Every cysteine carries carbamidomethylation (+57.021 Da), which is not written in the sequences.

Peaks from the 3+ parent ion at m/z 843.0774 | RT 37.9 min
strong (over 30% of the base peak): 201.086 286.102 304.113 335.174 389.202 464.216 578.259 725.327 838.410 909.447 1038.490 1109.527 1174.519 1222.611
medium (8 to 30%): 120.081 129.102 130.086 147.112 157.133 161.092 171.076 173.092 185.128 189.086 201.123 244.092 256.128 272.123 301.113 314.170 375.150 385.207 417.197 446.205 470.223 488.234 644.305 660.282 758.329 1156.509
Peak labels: y1 (147.112), y3 (335.174), y4 (464.216), y5 (578.259), y6 (725.327), y7 (838.410), y8 (909.447), y9 (1038.490), y10 (1109.527), y11 (1222.611), b2 (189.086), b3 (304.113), b4 (417.197), b5 (488.234), b7 (660.282), y1-H2O (129.102), y1-NH3 (130.086), y4-H2O (446.205), b2-H2O (171.076), b3-H2O (286.102), b5-H2O (470.223), b13-H2O (1174.519), a2 (161.092), a4 (389.202), IA-CO internal (157.133), TA internal (173.092), IA internal (185.128), AE internal (201.086), NE internal (244.092), AEA internal (272.123), NEG internal (301.113), LAE internal (314.170), DGTT internal (375.150), LAEA internal (385.207), immonium F (120.081)
Possible sequences:
  TSDIAGDGTTTATILAEAIFNEGMK (prob. 0.99)
Chemical formula: C107H175N27O41S | Theoretical neutral mass: 2526.2159 Da | Share of listed intensity explained: 93% | Bonds covered: 15 of 24 | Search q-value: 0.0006 | Protein match: Chaperonin GroEL (groEL, Q1PY41) | Position in protein: 81-105 | Order not shown by the fragments: T1-S2, G6-D7, G8-I14, G23-M24

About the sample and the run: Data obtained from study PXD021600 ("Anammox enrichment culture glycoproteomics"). Species listed for the study: Candidatus Kuenenia stuttgartensis and Candidatus Brocadia sapporoensis. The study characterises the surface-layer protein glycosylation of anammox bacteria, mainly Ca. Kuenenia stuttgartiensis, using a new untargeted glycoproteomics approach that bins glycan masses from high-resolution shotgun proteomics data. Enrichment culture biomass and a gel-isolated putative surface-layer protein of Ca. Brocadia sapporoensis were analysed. The sample: material: enrichment culture biomass. Digestion protease: trypsin. Note that the data were acquired on Q Exactive with HCD fragmentation.